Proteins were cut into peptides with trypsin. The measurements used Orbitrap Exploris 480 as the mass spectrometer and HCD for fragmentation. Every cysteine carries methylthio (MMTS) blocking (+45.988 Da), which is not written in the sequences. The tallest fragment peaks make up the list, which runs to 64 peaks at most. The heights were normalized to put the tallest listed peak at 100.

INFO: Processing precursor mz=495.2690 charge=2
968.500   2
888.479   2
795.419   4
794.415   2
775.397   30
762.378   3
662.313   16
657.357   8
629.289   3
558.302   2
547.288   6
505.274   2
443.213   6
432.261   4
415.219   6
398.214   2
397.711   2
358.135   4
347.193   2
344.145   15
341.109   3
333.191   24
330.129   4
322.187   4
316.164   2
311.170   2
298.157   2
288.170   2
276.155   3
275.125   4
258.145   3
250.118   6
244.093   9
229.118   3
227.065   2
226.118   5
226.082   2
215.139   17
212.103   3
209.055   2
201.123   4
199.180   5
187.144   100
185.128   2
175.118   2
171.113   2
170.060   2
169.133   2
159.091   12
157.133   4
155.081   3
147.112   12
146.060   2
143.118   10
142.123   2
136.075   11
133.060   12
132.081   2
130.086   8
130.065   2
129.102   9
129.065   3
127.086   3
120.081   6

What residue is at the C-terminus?
K, lysine.

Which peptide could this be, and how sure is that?
TLIDDVWK
Match confidence: 99%

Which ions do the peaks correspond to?
187.144 -> a2; 775.397 -> y6; 333.191 -> y2; 215.139 -> b2; 662.313 -> y5; 344.145 -> internal IDD; 159.091 -> imm(W); 147.112 -> y1; 129.102 -> y1-H2O; 130.086 -> y1-NH3; 443.213 -> internal IDDV; 547.288 -> y4; 432.261 -> y3; 330.129 -> internal DDV; 201.123 -> internal ID-CO; 229.118 -> internal ID; 316.164 -> y2-NH3; 888.479 -> y7
Likely interfering peptide: DQNYPGAIAIHHPNVAEK (4+, m/z 494.25): 244.093 -> b2; 276.155 -> y2; 347.193 -> y3; 358.135 -> b3; 657.357 -> y6; 794.415 -> y7